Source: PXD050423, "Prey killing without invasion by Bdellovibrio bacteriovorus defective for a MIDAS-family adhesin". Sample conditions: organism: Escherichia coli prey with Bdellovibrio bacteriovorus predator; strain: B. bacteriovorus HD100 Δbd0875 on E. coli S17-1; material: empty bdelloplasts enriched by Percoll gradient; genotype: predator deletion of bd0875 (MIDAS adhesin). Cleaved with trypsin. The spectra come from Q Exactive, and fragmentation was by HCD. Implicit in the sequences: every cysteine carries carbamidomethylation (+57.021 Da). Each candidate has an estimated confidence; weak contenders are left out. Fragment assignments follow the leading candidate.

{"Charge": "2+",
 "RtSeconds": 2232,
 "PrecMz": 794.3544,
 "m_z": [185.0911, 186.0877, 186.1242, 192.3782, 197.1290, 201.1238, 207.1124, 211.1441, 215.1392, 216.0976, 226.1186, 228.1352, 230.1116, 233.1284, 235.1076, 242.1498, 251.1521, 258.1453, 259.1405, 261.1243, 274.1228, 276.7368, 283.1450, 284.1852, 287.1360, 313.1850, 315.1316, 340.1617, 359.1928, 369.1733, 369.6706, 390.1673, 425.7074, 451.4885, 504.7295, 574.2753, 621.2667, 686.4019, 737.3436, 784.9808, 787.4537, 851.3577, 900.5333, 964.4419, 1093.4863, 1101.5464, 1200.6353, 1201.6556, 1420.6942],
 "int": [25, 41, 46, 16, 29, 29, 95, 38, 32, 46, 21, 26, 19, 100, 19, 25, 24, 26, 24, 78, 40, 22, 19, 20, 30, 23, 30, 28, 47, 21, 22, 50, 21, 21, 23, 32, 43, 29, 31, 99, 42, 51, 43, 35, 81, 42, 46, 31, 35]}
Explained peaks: [(207.1124, "a2"), (235.1076, "b2"), (258.1453, "y2-NH3"), (390.1673, "internal-PYE"), (621.2667, "y5"), (851.3577, "y7"), (964.4419, "y8"), (1093.4863, "y9")]
Putative peptide: SFPYELTEGECQK, high, 90%
Molecular formula: C69H102N16O25S
Calculated monoisotopic mass: 1586.6923 Da
Error: +1.2 ppm
Matched intensity: 22%